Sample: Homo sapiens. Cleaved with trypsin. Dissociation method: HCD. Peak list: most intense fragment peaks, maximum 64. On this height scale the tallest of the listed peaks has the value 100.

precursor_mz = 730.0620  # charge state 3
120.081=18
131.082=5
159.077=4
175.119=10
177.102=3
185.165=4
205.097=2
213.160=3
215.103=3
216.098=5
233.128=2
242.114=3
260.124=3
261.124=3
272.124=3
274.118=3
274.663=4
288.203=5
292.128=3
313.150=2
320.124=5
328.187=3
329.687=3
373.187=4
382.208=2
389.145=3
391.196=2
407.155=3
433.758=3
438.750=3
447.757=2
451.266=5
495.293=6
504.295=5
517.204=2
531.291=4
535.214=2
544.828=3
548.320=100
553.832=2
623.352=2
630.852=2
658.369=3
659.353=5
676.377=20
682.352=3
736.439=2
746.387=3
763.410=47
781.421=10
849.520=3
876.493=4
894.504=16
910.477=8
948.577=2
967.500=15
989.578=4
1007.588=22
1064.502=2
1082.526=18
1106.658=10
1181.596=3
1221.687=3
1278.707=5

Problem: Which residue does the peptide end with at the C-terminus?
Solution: Arginine (R)

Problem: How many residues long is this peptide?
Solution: Residues: 20.

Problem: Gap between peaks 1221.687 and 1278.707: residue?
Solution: The distance between the peaks is 57.020, which fits the residue mass of glycine (G), 57.021.

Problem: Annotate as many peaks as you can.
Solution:
| m/z | ion |
|---|---|
| 175.119 | y1 |
| 288.203 | y2 |
| 451.266 | y3 |
| 548.320 | y4 |
| 274.663 | y4 2+ |
| 676.377 | y5 |
| 763.410 | y6 |
| 382.208 | y6 2+ |
| 910.477 | y7 |
| 967.500 | y8 |
| 1082.526 | y9 |
| 1181.596 | y10 |
| 159.077 | b2 |
| 260.124 | b3 |
| 682.352 | b7 |
| 781.421 | b8 |
| 894.504 | b9 |
| 447.757 | b9 2+ |
| 1007.588 | b10 |
| 504.295 | b10 2+ |
| 1106.658 | b11 |
| 553.832 | b11 2+ |
| 1221.687 | b12 |
| 1278.707 | b13 |
| 531.291 | y4-NH3 |
| 659.353 | y5-NH3 |
| 746.387 | y6-NH3 |
| 242.114 | b3-H2O |
| 313.150 | b4-H2O |
| 876.493 | b9-H2O |
| 438.750 | b9-H2O 2+ |
| 989.578 | b10-H2O |
| 495.293 | b10-H2O 2+ |
| 544.828 | b11-H2O 2+ |
| 630.852 | b13-H2O 2+ |
| 131.082 | a2 |
| 177.102 | int GF-CO |
| 185.165 | int VL-CO |
| 205.097 | int GF |
| 213.160 | int VL |
| 215.103 | int VD |
| 216.098 | int SQ |
| 233.128 | int PY-CO |
| 261.124 | int PY |
| 272.124 | int VDG |
| 274.118 | int GFS-H2O |
| 292.128 | int GFS |
| 320.124 | int DGF |
| 328.187 | int LVD |
| 407.155 | int DGFS |
| 120.081 | immonium F |

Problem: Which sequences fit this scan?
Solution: SATATLHVLLVDGFSQPYLR
Certainty: 99%
Close rivals: -